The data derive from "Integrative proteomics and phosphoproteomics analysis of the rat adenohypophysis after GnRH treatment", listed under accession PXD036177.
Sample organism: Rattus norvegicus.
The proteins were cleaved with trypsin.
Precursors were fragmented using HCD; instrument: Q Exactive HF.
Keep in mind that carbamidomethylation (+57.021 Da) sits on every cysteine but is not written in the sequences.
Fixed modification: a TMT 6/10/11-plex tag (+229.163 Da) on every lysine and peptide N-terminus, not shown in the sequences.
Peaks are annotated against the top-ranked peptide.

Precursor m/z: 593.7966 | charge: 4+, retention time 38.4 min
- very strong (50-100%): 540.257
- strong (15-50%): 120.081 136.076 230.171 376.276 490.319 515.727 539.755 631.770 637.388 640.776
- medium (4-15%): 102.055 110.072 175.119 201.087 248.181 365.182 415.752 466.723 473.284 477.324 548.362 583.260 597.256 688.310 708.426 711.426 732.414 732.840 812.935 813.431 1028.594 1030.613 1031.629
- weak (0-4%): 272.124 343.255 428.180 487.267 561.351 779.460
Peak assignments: 376.28 y1, 490.32 y2, 637.39 y3, 708.43 y4, 779.46 y5, 515.73 b7^2, 597.26 b8^2, 640.78 b9^2, 732.84 b11^2, 631.77 b9-H2O^2, 688.31 b10-H2O^2, 201.09 int. AE, 272.12 int. AEA, 102.06 imm. E, 110.07 imm. H, 120.08 imm. F, 136.08 imm. Y, 230.17 tag ion
Plausible peptides:
* HM(+15.99)NADTDYSIAEAAFNK - high
Calculated monoisotopic mass: 2371.1520 Da; Error: +2.2 ppm; Explained intensity: 58%; Bond coverage: 9 of 16; Taxon: Escherichia coli; Observed mass: 2371.157 Da; Order not shown by the fragments: H1-D7, I10-A11